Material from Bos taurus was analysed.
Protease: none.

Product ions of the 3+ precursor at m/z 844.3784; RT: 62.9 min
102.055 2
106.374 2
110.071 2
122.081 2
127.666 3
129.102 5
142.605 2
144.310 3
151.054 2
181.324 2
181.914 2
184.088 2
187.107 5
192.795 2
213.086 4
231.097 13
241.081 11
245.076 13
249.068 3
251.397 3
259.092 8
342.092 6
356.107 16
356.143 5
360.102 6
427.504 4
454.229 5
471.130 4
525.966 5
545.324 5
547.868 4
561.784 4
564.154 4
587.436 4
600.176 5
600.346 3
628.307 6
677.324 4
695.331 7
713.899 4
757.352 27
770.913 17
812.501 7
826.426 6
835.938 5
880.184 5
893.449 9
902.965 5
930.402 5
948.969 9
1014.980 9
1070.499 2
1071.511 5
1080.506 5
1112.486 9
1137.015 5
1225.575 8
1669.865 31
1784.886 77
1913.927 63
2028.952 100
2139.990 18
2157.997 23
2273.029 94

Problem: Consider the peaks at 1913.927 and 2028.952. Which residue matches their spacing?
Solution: Peak-to-peak difference 115.025; matches aspartate (D), residue mass 115.027.

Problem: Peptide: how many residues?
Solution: It has 21 residues.

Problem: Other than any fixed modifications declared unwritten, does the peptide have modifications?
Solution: No, none.

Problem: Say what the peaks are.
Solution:
- 187.107: y2+
- 600.346: y5+
- 812.501: y7+
- 770.913: y13++
- 1669.865: y14+
- 1784.886: y15+
- 1913.927: y16+
- 2028.952: y17+
- 1014.980: y17++
- 2157.997: y18+
- 2273.029: y19+
- 1137.015: y19++
- 259.092: b2+
- 826.426: y14-H2O++
- 2139.990: y18-H2O+
- 1070.499: y18-H2O++
- 241.081: b2-H2O+
- 356.107: b3-H2O+
- 600.176: b5-H2O+
- 102.055: a1+
- 231.097: a2+
- 245.076: int ED
- 342.092: int DED-H2O
- 360.102: int DED

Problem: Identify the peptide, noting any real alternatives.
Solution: EEDEDEDEDLEELEVLERKPA (99%)

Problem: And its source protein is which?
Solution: Reticulon (RTN4, F1N405), residues 42 to 62.

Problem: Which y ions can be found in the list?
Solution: y2, y5, y7, y13, y14, y15, y16, y17, y18 and y19.